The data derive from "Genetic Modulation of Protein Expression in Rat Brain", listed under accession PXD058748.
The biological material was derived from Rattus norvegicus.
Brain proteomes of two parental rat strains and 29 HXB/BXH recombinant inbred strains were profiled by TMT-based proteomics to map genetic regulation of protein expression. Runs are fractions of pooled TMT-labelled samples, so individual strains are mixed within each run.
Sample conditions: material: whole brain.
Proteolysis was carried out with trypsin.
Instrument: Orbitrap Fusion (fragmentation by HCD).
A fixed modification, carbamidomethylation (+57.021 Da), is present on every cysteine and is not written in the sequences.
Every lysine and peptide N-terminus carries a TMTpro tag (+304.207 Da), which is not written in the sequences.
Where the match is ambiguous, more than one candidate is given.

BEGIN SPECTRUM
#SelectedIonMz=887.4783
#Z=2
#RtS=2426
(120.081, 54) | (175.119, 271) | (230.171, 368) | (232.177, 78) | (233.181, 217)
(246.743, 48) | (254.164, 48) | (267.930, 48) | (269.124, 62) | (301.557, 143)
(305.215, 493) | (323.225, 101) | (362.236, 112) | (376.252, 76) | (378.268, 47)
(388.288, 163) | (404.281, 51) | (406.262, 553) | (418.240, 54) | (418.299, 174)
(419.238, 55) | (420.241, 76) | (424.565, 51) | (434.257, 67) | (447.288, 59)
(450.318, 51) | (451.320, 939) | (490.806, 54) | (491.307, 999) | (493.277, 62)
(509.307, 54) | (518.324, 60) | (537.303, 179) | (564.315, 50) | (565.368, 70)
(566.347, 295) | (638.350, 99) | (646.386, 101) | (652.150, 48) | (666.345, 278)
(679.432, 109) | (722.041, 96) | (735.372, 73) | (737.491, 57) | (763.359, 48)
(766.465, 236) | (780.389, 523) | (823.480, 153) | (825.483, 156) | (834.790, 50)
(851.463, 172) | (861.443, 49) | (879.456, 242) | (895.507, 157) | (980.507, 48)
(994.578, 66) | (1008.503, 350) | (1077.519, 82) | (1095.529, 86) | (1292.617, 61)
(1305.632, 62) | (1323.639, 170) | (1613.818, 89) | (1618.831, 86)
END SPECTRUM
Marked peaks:
| m/z | ion |
|---|---|
| 451.320 | y_1 +K |
| 566.347 | y_2 +D |
| 679.432 | y_3 +L |
| 766.465 | y_4 +S |
| 895.507 | y_5 +E |
| 994.578 | y_6 +V |
| 406.262 | b_1 +T |
| 537.303 | b_2 +M |
| 666.345 | b_3 +E |
| 780.389 | b_4 +N |
| 879.456 | b_5 +V |
| 1008.503 | b_6 +E |
| 1095.529 | b_7 +S |
| 1323.639 | b_9 +LD |
| 763.359 | b_4-NH3 |
| 861.443 | b_5-H2O |
| 1077.519 | b_7-H2O |
| 1305.632 | b_9-H2O |
| 378.268 | a_1 |
| 509.307 | a_2 |
| 638.350 | a_3 |
| 851.463 | a_5 |
| 980.507 | a_6 |
| 305.215 | tag ion |
Rank 1: TMENVESLDK (confidence 0.99)
Molecular formula: C63[13C]14H130N14[15N]4O26S | Share of listed intensity explained: 53% | Backbone bonds with an ion: 9 of 9 | Protein match: Paired amphipathic helix protein Sin3a (Sin3a, D3ZBP2) | Residues: 1159-1168 | Species: Rattus norvegicus | Residues the ladder does not order: none